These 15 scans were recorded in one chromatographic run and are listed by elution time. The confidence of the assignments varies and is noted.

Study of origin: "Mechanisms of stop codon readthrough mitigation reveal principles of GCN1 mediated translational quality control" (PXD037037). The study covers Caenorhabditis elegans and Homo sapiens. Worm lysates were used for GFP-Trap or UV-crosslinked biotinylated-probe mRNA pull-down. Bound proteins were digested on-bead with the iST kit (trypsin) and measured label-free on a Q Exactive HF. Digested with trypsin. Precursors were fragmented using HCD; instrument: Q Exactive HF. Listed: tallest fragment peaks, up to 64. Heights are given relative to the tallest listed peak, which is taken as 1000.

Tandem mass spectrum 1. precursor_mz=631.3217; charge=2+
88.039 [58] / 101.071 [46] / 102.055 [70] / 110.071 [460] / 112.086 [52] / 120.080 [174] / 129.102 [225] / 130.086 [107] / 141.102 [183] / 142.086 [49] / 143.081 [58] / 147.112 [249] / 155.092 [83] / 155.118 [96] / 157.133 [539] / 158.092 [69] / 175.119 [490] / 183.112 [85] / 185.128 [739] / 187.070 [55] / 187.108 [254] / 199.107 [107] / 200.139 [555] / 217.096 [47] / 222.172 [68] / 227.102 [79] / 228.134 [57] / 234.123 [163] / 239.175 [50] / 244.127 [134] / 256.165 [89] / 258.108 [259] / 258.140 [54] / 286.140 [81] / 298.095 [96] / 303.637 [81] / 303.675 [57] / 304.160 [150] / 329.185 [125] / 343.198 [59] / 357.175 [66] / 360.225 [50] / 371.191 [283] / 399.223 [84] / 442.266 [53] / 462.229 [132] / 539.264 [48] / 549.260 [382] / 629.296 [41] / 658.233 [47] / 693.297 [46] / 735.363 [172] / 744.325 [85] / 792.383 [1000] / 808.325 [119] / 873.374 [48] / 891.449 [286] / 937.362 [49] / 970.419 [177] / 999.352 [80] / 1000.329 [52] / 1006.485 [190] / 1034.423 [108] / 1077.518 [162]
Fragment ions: y7 = 792.38 | b2 = 185.13 | a2 = 157.13 | y1 = 175.12 | y5 = 549.26 | y8 = 891.45 | b4 = 371.19 | int AAD = 258.11 | y9 = 1006.49 | y6 = 735.36 | y10 = 1077.52 | y2 = 304.16 | int GK(cm) = 244.13 | y4 = 462.23 | b3 = 256.17 | int ADV = 286.14 | imm(E) = 102.06 | y1-NH3 = 158.09 | int AADV = 357.18 | a4 = 343.20 | imm(D) = 88.04 | int AA = 143.08 | int AD = 187.07 | imm(R-NH3) = 112.09 | y10 2+ = 539.26
Peptide call: LAADVGK(cm)SGTER
Chance of being right: 75%
Competing matches: something else (25%)

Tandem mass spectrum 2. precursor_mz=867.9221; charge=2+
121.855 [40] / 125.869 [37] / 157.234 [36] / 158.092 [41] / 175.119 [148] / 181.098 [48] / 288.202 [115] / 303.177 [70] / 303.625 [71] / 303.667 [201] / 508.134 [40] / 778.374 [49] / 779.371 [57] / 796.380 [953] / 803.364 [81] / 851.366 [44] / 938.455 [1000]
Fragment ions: none
Peptide call: unknown

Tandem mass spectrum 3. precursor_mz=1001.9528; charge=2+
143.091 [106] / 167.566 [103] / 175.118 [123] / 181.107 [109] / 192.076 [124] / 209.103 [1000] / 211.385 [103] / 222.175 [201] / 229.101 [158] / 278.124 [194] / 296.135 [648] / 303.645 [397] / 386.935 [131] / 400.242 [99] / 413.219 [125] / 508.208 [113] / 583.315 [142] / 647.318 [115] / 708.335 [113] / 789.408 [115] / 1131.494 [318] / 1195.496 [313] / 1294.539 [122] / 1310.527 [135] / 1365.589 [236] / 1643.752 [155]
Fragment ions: b2 = 209.10 | b3 = 296.14 | y12-CH4SO = 1131.49 | y12 = 1195.50 | y14 = 1365.59 | b3-H2O = 278.12 | int PM = 229.10 | int PMIA = 413.22 | y13 = 1294.54 | b8-H2O = 789.41 | y6 = 647.32 | a2 = 181.11
Peptide call: AHSPMIAVGSDDSSPNAM(ox)AK isolated at M+1
Chance of being right: 90%

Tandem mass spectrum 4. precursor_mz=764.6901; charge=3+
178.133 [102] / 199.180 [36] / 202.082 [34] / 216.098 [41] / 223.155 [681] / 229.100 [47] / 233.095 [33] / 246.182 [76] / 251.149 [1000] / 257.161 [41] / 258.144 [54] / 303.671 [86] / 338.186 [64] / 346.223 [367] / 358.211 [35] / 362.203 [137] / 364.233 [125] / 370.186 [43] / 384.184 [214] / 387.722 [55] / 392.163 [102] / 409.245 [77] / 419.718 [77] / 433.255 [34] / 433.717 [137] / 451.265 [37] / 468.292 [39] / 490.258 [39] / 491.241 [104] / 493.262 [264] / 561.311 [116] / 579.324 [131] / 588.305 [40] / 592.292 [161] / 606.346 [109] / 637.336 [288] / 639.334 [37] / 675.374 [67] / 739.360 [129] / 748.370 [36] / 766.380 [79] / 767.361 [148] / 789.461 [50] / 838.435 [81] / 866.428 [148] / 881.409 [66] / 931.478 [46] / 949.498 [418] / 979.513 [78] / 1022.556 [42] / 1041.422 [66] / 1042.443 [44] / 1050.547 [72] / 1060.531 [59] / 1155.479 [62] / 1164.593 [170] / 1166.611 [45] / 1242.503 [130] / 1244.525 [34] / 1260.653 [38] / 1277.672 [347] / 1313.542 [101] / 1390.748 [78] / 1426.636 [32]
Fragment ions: y5 = 637.34 | b6 2+ = 384.18 | b6 = 767.36 | b7 = 866.43 | b7 2+ = 433.72 | y10 = 1242.50 | int PMY = 392.16 | y11 = 1313.54 | a7 = 838.44 | y6 = 766.38 | b8 = 979.51 | y3 = 409.25 | y2 = 246.18 | b9 = 1050.55 | y8 = 1041.42 | y7 = 881.41 | y9 = 1155.48 | a9 = 1022.56 | b8 2+ = 490.26 | y6-H2O = 748.37 | y12 = 1426.64
Peptide call: RQ(deam)AHLC(cam)VLASNC(cam)DEPMYVK
Chance of being right: 40%
Competing matches: something else (60%)

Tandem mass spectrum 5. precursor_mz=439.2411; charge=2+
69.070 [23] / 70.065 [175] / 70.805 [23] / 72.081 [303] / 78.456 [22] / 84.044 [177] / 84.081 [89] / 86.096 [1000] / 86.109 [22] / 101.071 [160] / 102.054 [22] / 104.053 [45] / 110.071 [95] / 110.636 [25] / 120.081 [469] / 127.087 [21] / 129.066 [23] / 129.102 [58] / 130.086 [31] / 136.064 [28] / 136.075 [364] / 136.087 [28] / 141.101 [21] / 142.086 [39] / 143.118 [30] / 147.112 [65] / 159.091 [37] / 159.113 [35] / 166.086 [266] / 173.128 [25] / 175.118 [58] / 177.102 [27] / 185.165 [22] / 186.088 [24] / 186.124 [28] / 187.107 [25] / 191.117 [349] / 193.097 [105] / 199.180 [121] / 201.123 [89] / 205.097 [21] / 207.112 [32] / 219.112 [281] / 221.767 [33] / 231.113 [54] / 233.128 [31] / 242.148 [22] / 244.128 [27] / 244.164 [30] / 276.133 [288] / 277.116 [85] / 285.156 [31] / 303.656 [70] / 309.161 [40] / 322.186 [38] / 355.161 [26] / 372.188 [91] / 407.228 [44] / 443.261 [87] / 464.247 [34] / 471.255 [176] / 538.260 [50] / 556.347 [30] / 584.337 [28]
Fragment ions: imm(L/I) = 86.10 | imm(F) = 120.08 | imm(V) = 72.08 | y2-H2O = 276.13 | y1 = 166.09 | imm(Q-NH3) = 84.04 | b4 = 471.26 | imm(Q) = 101.07 | b3 = 372.19 | a4 = 443.26 | y2-NH3 = 277.12 | y3 = 407.23 | a1 = 159.11 | int GQV = 285.16 | a5 = 556.35 | b5 = 584.34 | b2 = 244.13 | b3-NH3 = 355.16 | int GQ = 186.09 | int IQ = 242.15
Peptide call: K(cm)GQVIQF
Chance of being right: 50%
Competing matches: something else (50%)

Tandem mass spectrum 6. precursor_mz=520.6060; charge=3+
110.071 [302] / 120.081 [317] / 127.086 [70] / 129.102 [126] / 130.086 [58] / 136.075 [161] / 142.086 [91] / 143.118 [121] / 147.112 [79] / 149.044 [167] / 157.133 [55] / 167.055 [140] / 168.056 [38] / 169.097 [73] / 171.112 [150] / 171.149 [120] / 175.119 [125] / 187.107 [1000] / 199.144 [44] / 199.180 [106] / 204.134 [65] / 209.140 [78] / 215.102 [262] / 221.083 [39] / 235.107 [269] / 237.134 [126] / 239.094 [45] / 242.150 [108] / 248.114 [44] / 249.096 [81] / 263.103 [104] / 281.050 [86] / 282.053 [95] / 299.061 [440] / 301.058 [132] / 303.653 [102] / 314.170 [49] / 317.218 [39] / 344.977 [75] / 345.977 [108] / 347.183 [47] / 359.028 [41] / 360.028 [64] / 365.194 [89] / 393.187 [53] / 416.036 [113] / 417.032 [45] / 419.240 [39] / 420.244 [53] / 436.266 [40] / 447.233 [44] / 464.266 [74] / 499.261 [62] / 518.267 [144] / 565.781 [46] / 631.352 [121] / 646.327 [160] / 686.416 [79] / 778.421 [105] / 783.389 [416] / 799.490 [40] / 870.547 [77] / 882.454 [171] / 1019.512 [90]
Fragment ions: a2 = 187.11 | y7 = 783.39 | imm(F) = 120.08 | imm(H) = 110.07 | b2 = 215.10 | y8 = 882.45 | y6 = 646.33 | y1 = 175.12 | y9 = 1019.51 | int VQH = 365.19 | y5 = 499.26 | b3 = 314.17 | y10-NH3 2+ = 565.78
Peptide call: DVVVQHVHFD(-h2o)GLGR
Chance of being right: 85%
Competing matches: something else (15%)

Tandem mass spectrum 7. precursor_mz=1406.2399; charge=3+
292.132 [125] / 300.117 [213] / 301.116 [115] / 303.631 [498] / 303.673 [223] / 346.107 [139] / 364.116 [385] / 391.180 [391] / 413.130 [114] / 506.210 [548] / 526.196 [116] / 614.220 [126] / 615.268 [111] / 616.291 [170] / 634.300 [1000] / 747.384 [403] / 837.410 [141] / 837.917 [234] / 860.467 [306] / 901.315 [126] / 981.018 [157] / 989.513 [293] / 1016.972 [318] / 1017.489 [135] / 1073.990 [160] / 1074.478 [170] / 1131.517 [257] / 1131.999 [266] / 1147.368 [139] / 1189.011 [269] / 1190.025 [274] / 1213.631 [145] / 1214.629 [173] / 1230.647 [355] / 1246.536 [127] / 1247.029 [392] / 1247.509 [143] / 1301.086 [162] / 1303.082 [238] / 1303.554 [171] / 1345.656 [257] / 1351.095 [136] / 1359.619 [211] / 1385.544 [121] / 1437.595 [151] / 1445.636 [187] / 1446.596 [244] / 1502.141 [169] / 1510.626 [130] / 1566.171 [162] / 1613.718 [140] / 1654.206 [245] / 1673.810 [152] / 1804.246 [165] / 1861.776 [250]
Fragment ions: y5 = 634.30 | y4 = 506.21 | y6 = 747.38 | y21 2+ isotope = 1247.03 | y3 = 391.18 | b3 = 364.12 | y10 = 1230.65 | y7 = 860.47 | y8 = 989.51 | y20 2+ = 1189.01 | y19 2+ = 1131.52 | y11 = 1345.66 | y22 2+ = 1303.08 | y14 2+ isotope = 837.92 | b3-CH4SO = 300.12 | y23 2+ = 1359.62 | y25 2+ = 1445.64 | y10-NH3 isotope = 1214.63 | y5-H2O = 616.29 | y32 2+ = 1804.25 | y27-NH3 2+ = 1566.17 | y18 2+ = 1073.99 | y14 = 1673.81 | y10-NH3 = 1213.63 | y14 2+ = 837.41 | b3-H2O = 346.11 | y23-NH3 2+ = 1351.10 | y21 2+ = 1246.54
Peptide call: M(ox)ESEGGADDSAEEGDLLDDDDNEDRGDDQLELIKDDEK isolated at M+3
Chance of being right: 60%
Competing matches: M(ox)ESEGGADDSAEEGDLLDDDDN(deam)EDRGDDQLELIKDDEK isolated at M+2 (30%)

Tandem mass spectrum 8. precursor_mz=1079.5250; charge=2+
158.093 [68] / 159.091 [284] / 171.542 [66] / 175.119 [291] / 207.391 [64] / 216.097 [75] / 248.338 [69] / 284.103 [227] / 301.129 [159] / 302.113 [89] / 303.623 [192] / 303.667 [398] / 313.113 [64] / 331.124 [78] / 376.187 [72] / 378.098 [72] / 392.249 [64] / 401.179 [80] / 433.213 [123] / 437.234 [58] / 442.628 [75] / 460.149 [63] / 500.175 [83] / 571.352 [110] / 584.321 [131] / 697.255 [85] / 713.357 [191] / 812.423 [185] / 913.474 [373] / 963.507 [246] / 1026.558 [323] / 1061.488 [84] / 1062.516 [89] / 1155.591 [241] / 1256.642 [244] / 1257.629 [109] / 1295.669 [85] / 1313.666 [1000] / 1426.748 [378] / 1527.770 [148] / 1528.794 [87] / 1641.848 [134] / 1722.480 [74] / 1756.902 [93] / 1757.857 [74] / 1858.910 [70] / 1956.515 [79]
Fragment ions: y12 = 1313.67 | y13 = 1426.75 | y8 = 913.47 | y9 = 1026.56 | y1 = 175.12 | imm(W) = 159.09 | y11 = 1256.64 | y10 = 1155.59 | b2-NH3 = 284.10 | y6 = 713.36 | y7 = 812.42 | b2 = 301.13 | y15 = 1641.85 | y5 = 584.32 | y12-H2O = 1295.67 | b4-NH3 = 500.18 | int NTD = 331.12 | int NT = 216.10 | y1-NH3 = 158.09 | int NTD-H2O = 313.11
Peptide call: WNTDNTLGTEITVED(-h2o)QLAR
Chance of being right: 85%
Competing matches: something else (15%)

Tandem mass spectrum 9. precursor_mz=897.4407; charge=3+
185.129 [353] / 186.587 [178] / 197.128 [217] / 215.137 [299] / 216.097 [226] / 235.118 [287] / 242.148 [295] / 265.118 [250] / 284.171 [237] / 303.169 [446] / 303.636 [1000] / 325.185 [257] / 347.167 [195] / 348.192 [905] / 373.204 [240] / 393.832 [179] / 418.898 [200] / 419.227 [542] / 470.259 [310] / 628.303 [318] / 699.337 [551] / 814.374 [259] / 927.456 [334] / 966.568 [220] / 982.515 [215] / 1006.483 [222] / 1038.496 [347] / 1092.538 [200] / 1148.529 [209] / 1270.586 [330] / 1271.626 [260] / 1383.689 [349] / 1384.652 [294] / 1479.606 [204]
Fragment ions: b3 = 348.19 | y6 = 699.34 | b4 = 419.23 | b2 = 185.13 | y12 = 1383.69 | y9-NH3 = 1038.50 | y8 = 927.46 | y11 = 1270.59 | y5 = 628.30 | int LQ = 242.15 | y7 = 814.37 | y2 = 284.17 | int SQ = 216.10 | y17-H2O 2+ = 1006.48
Peptide call: ALYALQEEM(ox)LQLSQQLDASEQHK isolated at M+1
Chance of being right: 90%

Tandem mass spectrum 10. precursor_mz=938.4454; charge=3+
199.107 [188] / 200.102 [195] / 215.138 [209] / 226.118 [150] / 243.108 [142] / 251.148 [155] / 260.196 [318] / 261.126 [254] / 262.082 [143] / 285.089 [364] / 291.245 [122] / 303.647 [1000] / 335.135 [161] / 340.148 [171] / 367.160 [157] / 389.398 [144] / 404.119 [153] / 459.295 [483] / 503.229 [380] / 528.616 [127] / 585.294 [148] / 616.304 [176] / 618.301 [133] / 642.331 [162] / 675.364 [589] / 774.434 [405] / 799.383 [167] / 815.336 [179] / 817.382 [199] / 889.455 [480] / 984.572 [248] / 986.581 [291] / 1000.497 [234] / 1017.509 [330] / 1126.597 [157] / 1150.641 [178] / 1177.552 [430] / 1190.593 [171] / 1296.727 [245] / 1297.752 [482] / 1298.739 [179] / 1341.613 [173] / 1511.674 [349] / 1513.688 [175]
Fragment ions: y6 = 675.36 | y4 = 459.30 | y8 = 889.46 | y10 = 1177.55 | y7 = 774.43 | b4 = 503.23 | y13 = 1511.67 | y9 = 1017.51 | y2 = 260.20 | b2 = 261.13 | y9-NH3 = 1000.50 | b5 = 616.30 | int GNY = 335.14 | int C(cam)QD = 404.12
Peptide call: LM(ox)NQLAELNGSIGNYC(cam)QDVTDAQIK isolated at M+2
Chance of being right: 45%
Competing matches: LM(ox)NQLAELN(deam)GSIGNYC(cam)QDVTDAQIK isolated at M+1 (40%)

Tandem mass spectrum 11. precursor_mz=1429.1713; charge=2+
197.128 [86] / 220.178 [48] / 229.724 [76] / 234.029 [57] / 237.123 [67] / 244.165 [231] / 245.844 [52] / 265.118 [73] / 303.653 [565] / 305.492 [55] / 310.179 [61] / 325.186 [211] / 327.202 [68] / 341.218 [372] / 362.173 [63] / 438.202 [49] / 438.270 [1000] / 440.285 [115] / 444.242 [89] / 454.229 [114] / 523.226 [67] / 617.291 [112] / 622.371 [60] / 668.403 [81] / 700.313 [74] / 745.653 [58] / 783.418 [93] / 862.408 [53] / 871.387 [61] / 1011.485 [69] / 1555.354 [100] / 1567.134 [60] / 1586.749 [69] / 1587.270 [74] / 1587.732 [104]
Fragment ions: y4 = 438.27 | y3 = 341.22 | y2 = 244.17 | int PVQ = 325.19 | int PVQE = 454.23 | int PVQEY = 617.29 | b2 = 265.12 | a2 = 237.12 | b3 = 362.17
Peptide call: TYPVQEYFLEDC(cam)IQM(ox)THFVPPPK isolated at M+2
Chance of being right: 50%
Competing matches: TYPVQEYFLEDC(cam)IQ(deam)M(ox)THFVPPPK isolated at M+1 (5%); something else (45%)

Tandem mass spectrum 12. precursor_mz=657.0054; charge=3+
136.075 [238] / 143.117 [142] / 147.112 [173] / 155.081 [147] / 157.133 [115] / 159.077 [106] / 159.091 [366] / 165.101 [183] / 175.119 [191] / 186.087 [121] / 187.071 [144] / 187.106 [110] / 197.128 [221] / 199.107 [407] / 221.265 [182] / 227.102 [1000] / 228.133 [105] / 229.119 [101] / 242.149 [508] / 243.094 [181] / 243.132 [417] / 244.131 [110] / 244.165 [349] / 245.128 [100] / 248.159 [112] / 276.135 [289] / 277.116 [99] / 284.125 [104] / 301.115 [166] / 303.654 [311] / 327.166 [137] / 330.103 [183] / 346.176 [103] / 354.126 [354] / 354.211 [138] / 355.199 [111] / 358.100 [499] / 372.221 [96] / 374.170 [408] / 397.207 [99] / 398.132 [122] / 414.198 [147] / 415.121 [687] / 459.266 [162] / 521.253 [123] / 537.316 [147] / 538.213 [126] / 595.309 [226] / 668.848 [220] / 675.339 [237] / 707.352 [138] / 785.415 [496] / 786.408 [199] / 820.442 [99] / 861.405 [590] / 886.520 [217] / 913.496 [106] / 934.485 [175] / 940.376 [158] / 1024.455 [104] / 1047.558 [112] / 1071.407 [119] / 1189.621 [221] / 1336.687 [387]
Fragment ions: y2-H2O = 242.15 | y2-NH3 = 243.13 | b11 = 1336.69 | b10 2+ = 595.31 | b10 = 1189.62 | b11 2+ = 668.85 | b8 = 913.50
Peptide call: K(cam)LTGKDVNFEFPEFQL
Chance of being right: 20%
Competing matches: KLTGK(cam)DVNFEFPEFQL (15%); something else (65%)

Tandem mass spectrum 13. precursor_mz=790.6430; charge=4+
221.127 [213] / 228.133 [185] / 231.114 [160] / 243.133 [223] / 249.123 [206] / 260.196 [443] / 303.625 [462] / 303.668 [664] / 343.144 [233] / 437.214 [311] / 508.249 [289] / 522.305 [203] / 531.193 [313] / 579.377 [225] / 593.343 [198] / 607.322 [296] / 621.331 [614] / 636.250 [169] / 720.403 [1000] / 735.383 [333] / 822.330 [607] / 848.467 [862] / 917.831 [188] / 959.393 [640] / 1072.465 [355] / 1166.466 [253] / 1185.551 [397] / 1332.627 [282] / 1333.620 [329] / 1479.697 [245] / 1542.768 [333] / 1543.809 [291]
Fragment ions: b7 = 720.40 | b8 = 848.47 | y8 = 959.39 | b6 = 621.33 | y7 = 822.33 | y10 = 1185.55 | y9 = 1072.47 | y11 isotope = 1333.62 | b4 = 437.21 | y11 = 1332.63 | y12 = 1479.70 | b2 = 243.13 | int TF-CO = 221.13 | int TF = 249.12 | a6 = 593.34 | int VQ = 228.13 | int TF-H2O = 231.11
Peptide call: IEGHLAVQPTFTEGSLFFLLHGEEC(cam)AQ(deam)K
Chance of being right: 80%
Competing matches: something else (20%)

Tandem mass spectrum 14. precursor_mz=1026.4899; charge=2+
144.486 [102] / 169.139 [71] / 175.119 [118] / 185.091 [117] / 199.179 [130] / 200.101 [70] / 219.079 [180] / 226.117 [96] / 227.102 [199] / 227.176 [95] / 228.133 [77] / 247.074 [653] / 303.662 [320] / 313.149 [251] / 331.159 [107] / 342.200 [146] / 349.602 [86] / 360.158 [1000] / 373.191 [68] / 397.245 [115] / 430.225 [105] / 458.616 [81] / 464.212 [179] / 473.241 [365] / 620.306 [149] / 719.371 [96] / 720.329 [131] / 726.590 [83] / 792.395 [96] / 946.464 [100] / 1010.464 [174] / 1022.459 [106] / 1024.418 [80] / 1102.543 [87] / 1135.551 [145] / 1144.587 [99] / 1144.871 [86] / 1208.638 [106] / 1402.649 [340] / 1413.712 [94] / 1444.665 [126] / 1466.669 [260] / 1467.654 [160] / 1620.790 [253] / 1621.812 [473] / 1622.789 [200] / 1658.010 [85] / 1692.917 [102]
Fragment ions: b3 = 360.16 | b2 = 247.07 | b4 = 473.24 | y14 = 1466.67 | a2 = 219.08 | y4 = 464.21 | y10 = 1010.46 | y6 = 620.31 | y10-CH4SO = 946.46 | y7 = 719.37
Peptide call: DMIILPEMVGSM(ox)VGVYN(-nh3)GK
Chance of being right: 35%
Competing matches: something else (65%)

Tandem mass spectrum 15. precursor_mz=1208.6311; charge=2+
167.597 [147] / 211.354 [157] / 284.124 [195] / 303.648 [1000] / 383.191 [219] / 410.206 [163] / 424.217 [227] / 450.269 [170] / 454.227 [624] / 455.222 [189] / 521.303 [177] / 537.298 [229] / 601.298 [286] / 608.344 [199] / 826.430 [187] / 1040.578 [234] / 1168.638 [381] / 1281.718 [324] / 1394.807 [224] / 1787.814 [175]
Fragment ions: y12 = 1168.64 | y13 = 1281.72 | y10 = 1040.58 | y14 = 1394.81 | y8 = 826.43 | y5 = 521.30 | y4 = 450.27
Peptide call: VYNGAADAASTLLGAITSFAAGFVK isolated at M+1
Chance of being right: 85%
Competing matches: something else (15%)